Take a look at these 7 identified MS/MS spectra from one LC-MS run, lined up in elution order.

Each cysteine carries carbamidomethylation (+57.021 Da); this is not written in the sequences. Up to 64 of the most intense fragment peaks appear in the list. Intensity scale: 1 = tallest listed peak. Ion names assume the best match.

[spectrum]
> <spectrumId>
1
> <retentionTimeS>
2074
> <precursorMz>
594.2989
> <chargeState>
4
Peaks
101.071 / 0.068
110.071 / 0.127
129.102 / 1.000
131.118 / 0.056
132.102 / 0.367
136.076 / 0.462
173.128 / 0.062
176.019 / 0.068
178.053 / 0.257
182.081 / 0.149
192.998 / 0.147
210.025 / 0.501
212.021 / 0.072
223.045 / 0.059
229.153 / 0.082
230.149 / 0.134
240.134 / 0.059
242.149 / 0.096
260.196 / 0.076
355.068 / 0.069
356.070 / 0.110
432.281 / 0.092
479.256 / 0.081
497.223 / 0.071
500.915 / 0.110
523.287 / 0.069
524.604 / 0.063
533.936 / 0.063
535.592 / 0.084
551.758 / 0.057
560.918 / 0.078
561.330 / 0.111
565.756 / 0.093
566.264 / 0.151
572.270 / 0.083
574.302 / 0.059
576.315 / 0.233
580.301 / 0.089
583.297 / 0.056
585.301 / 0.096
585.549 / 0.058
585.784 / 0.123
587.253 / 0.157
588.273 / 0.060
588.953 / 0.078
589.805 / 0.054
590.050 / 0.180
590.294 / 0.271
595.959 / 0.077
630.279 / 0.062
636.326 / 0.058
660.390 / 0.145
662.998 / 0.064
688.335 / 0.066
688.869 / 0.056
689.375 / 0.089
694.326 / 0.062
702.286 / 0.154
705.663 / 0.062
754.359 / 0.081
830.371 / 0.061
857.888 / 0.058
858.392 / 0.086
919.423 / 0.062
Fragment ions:
  101.071 imm. Q
  110.071 imm. H
  132.102 y1
  136.076 imm. Y
  260.196 y2
  432.281 y4
  497.223 b8^2
  561.330 y5
  565.756 b9^2
  572.270 b14^3
  587.253 b5
  589.805 prec-H2O^4
  590.050 prec-NH3^4
  630.279 b10^2
  660.390 y6
  694.326 b11^2
  702.286 b6
  705.663 b18^3
  830.371 b7
  857.888 b14^2
  858.392 b14^2 13C
Proposed peptide: SMRPDDKYHEKQAQVEATKL, probability 99%
Formula: C101H164N30O34S | Precursor error: -3.4 ppm | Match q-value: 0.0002 | Protein's organism: Homo sapiens | Residues the ladder does not order: S1-D5, Q12-Q14, A17-T18

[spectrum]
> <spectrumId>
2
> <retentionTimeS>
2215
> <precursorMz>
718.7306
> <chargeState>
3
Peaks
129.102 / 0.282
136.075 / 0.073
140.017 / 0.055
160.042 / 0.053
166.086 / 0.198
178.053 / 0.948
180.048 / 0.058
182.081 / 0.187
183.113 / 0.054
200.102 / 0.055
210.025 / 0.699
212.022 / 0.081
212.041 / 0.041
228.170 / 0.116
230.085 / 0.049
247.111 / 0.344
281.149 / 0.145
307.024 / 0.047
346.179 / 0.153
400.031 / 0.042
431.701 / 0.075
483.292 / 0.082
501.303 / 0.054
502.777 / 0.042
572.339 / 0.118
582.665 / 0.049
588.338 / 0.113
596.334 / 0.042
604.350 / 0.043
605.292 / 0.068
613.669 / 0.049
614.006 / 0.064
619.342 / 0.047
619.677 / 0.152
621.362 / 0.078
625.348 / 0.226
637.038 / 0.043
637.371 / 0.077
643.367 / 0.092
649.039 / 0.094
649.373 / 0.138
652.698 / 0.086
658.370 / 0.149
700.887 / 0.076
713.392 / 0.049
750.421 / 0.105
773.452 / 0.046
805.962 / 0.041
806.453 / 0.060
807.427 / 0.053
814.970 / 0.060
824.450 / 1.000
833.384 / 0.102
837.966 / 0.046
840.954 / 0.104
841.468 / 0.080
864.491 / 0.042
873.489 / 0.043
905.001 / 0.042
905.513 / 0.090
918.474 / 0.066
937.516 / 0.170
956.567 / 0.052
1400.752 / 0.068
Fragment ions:
  136.075 imm. Y
  182.081 y1
  183.113 b2-CH4SO
  247.111 b2
  281.149 y2
  346.179 b3
  773.452 b14^2
  837.966 b15^2
  840.954 y15^2
  864.491 b16-H2O^2
  873.489 b16^2
  905.001 y16^2
  937.516 b17^2
  956.567 b9
Proposed peptide: VM[Oxidation]VKPGSIKPHQKVEAQVY, probability 99%
Formula: C97H160N26O27S | Precursor error: +1.5 ppm | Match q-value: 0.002 | Protein's organism: Homo sapiens | Residues the ladder does not order: V1-M2, P5-K9, P10-V14

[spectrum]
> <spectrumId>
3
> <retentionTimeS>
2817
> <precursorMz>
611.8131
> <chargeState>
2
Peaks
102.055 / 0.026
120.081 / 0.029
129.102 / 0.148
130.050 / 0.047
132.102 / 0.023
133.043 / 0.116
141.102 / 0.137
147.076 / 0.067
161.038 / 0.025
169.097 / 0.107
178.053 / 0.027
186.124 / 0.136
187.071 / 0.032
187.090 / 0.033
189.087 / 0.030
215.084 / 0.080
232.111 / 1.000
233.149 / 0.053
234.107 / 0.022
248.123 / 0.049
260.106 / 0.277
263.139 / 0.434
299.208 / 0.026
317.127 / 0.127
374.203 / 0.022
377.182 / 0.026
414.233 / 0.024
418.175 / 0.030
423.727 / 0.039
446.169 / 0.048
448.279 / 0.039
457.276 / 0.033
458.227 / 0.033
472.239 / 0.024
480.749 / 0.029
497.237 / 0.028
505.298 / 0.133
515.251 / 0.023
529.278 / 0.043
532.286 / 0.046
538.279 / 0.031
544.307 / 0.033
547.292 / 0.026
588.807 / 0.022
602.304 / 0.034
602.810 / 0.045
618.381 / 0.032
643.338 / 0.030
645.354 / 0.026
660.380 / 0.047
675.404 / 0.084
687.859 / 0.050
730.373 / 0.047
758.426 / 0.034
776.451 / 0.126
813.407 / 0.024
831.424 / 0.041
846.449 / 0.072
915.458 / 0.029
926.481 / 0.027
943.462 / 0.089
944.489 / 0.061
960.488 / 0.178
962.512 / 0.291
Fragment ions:
  102.055 a1
  120.081 imm. F
  263.139 y2
  377.182 y3
  414.233 int. VKGE
  423.727 b7^2
  472.239 b8-NH3^2
  480.749 b8^2
  529.278 b9^2
  532.286 b4
  547.292 y9^2
  602.810 prec-H2O^2
  660.380 b5
  846.449 b7
  943.462 b8-NH3
  960.488 b8
Proposed peptide: ERFVKGENPF, probability 99%
Formula: C56H83N15O16 | Precursor error: -2.1 ppm | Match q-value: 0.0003 | Protein's organism: Homo sapiens | Residues the ladder does not order: R2-V4, G6-E7

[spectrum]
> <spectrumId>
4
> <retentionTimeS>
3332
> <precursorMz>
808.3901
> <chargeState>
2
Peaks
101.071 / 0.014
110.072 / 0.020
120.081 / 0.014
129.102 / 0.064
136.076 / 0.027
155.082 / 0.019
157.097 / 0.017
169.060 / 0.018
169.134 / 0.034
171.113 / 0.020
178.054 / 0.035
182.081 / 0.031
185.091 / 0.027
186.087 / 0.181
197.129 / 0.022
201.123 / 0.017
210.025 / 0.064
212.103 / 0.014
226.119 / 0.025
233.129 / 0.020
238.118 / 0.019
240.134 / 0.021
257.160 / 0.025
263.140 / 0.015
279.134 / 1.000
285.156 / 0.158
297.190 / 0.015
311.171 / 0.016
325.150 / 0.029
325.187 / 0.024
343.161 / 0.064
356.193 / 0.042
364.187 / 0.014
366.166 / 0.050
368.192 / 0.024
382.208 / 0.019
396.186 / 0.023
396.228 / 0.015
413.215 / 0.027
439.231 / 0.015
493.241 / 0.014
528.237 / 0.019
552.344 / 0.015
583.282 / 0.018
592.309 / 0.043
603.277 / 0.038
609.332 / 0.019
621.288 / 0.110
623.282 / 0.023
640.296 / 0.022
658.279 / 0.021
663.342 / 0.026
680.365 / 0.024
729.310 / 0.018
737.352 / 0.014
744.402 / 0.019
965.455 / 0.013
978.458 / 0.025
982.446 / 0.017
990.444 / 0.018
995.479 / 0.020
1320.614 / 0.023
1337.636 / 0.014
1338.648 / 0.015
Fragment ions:
  136.076 imm. Y
  155.082 int. GP
  157.097 int. SP-CO
  169.060 b2-NH3
  169.134 int. PV-CO
  171.113 int. VA
  182.081 y1
  185.091 int. SP
  186.087 b2
  197.129 int. PV
  212.103 int. NP
  226.119 int. AGP
  257.160 a3
  279.134 y2
  285.156 b3
  325.187 int. VAGP
  343.161 int. PTGS
  356.193 b4
  366.166 y3
  382.208 int. PVAN
  396.186 b5-NH3
  413.215 b5
  493.241 b6-NH3
  583.282 int. PVANSN
  592.309 b7-NH3
  603.277 y6-H2O
  609.332 b7
  621.288 y6
  663.342 b8-NH3
  680.365 b8
  978.458 b11-NH3
  1320.614 b15-NH3
  1337.636 b15
  1338.648 b15 13C
Proposed peptide: ANVAGPVANSNPTGSPY, probability 98%
Formula: C69H106N20O25 | Precursor error: +1.1 ppm | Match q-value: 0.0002 | Protein's organism: Homo sapiens | Residues the ladder does not order: A1-N2, P6-V7, N9-N11, P12-G14

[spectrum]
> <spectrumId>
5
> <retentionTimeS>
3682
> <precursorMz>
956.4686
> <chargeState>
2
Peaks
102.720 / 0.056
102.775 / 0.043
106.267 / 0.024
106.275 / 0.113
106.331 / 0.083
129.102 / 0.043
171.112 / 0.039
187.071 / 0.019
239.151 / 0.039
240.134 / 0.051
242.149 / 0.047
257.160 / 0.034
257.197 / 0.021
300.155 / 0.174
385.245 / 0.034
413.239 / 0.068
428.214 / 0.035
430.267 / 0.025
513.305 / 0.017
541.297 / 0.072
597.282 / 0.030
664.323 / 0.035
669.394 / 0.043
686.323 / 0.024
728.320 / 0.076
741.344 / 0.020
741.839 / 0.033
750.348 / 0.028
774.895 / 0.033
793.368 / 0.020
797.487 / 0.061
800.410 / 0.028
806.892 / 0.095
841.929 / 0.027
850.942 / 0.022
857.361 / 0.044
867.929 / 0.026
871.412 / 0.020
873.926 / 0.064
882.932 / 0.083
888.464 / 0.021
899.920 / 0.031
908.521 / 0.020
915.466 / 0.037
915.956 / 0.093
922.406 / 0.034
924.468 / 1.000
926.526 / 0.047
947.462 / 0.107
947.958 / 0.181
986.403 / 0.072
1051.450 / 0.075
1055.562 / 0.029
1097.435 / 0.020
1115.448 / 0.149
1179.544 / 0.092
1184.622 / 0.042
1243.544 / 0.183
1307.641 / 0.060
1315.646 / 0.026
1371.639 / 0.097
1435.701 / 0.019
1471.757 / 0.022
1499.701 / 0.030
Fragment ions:
  171.112 b2
  187.071 int. GE
  242.149 int. LQ
  257.160 int. QK
  257.197 int. KK
  300.155 b3
  385.245 a4
  413.239 b4
  428.214 int. GELQ
  513.305 a5
  541.297 b5
  597.282 y4
  664.323 y5-CH4SO
  669.394 b6
  686.323 y10^2
  728.320 y5
  741.344 y11-H2O^2
  741.839 y11-NH3^2
  750.348 y11^2
  774.895 y12-CH4SO^2
  793.368 y6-CH4SO
  797.487 b7
  800.410 b13^2
  806.892 y12^2
  857.361 y6
  867.929 y14-CH4SO^2
  871.412 y13^2
  873.926 b14^2
  899.920 y14^2
  908.521 b8-H2O
  922.406 y7-CH4SO
  924.468 prec-CH4SO^2
  926.526 b8
  947.462 prec-H2O^2
  947.958 prec-NH3^2
  986.403 y7
  1051.450 y8-CH4SO
  1055.562 b9
  1097.435 y8-H2O
  1115.448 y8
  1179.544 y9-CH4SO
  1184.622 b10
  1243.544 y9
  1307.641 y10-CH4SO
  1315.646 b11
  1371.639 y10
  1435.701 y11-CH4SO
  1471.757 b12
  1499.701 y11
Proposed peptide: LGELQKKEEEMRQM[Oxidation]F, probability 99%
Formula: C81H134N22O27S2 | Precursor error: -0.2 ppm | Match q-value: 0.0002 | Residues the ladder does not order: none

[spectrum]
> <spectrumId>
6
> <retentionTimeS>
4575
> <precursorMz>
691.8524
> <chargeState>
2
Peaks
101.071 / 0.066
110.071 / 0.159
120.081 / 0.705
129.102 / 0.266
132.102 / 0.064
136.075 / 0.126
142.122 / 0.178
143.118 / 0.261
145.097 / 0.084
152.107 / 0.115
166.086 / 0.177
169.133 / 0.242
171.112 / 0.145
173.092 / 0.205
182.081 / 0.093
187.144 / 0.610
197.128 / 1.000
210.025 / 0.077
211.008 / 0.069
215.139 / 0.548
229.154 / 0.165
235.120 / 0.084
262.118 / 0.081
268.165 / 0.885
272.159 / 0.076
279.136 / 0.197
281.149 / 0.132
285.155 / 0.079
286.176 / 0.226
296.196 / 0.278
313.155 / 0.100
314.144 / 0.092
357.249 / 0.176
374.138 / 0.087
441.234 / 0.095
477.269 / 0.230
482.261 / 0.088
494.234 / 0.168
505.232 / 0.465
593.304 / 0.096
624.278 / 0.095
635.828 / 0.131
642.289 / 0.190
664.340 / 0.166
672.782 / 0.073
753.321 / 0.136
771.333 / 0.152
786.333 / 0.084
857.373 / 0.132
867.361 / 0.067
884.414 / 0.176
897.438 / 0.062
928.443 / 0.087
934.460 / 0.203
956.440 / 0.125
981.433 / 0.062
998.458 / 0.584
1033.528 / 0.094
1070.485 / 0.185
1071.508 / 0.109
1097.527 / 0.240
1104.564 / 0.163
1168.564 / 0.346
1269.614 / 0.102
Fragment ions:
  110.071 imm. H
  132.102 y1
  143.118 int. AV-CO
  145.097 int. TA-CO
  171.112 int. AV
  173.092 int. TA
  187.144 a2
  197.128 b2-H2O
  215.139 b2
  235.120 int. HP
  268.165 b3-H2O
  272.159 int. TAV
  279.136 y2
  285.155 int. AVN
  286.176 b3
  374.138 int. PEM[Oxidation]
  441.234 y4-CH4SO
  482.261 b5-NH3
  494.234 int. NLEH
  505.232 y4
  624.278 y5-H2O
  642.289 y5
  753.321 y6-H2O
  771.333 y6
  884.414 y7
  934.460 y8-CH4SO
  981.433 y8-NH3
  998.458 y8
  1033.528 y9-CH4SO
  1097.527 y9
  1104.564 b10
  1168.564 y10
  1269.614 y11
Proposed peptide: LTAVNLEHPEM[Oxidation]L, probability 99%
Formula: C60H99N15O20S | Precursor error: -0.7 ppm | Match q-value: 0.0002 | Protein's organism: Homo sapiens | Residues the ladder does not order: P9-E10

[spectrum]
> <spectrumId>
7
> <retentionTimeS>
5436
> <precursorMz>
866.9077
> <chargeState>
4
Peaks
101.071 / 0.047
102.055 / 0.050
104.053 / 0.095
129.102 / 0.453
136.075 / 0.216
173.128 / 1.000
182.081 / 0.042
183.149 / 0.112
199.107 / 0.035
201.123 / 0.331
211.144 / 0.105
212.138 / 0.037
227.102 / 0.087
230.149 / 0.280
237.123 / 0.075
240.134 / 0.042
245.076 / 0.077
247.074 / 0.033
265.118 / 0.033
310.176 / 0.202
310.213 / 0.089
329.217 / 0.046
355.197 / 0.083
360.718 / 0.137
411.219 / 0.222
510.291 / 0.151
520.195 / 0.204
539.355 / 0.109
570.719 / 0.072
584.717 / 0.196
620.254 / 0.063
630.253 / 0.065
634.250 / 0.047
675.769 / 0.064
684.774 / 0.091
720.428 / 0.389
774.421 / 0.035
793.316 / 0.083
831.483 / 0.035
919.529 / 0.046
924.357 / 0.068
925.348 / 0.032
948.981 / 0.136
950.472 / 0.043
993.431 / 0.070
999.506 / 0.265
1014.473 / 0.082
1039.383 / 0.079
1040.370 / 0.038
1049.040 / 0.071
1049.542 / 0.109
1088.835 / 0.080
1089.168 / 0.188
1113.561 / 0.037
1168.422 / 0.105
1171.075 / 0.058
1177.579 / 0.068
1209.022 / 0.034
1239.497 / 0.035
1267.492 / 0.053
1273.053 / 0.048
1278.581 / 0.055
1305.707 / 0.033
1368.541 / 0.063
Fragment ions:
  101.071 imm. Q
  102.055 imm. E
  104.053 imm. M
  136.075 imm. Y
  173.128 a2
  182.081 y1
  183.149 int. LP-CO
  199.107 int. PE-CO
  201.123 b2
  211.144 int. LP
  212.138 int. TK-H2O
  227.102 int. PE
  230.149 int. TK
  237.123 int. TY-CO
  245.076 int. DE
  247.074 int. MD
  265.118 int. TY
  310.176 y2
  310.213 int. PIV
  329.217 int. VTK
  355.197 int. PEK
  360.718 y6^2
  411.219 y3
  510.291 y4
  539.355 int. PIVTK
  620.254 b10^2
  630.253 int. PEKCD
  675.769 b11-H2O^2
  684.774 b11^2
  720.428 y6
  774.421 y13^2
  793.316 int. PEKCDY
  919.529 y8
  948.981 y16^2
  993.431 b8
  999.506 y17^2
  1049.040 y18^2
  1049.542 y18^2 13C
  1088.835 y27^3
  1089.168 y27^3 13C
  1113.561 y19^2
  1171.075 y20^2
  1209.022 b20^2
  1239.497 b10
  1305.707 y11
  1368.541 b11
Proposed peptide: SLPEKCDYMDEVTYGELEKEEAQPIVTKY, probability 99%
Formula: C152H234N34O54S2 | Precursor error: -1.0 ppm | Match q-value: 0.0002 | Protein's organism: Homo sapiens | Residues the ladder does not order: S1-L2, P3-Y8, Y14-E16, L17-E18, K19-E20, A22-Q23, P24-I25

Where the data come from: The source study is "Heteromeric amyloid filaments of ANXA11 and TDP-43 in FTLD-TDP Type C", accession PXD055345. Sample source (organism): Homo sapiens. Sample conditions: material: prefrontal cortex, sarkosyl-insoluble filament extract; clinical group: FTLD-TDP type C; extract: sarkosyl-insoluble, chymotrypsin digest; fraction: 2. The digest was prepared with chymotrypsin. Run on Q Exactive Plus, fragmented with HCD.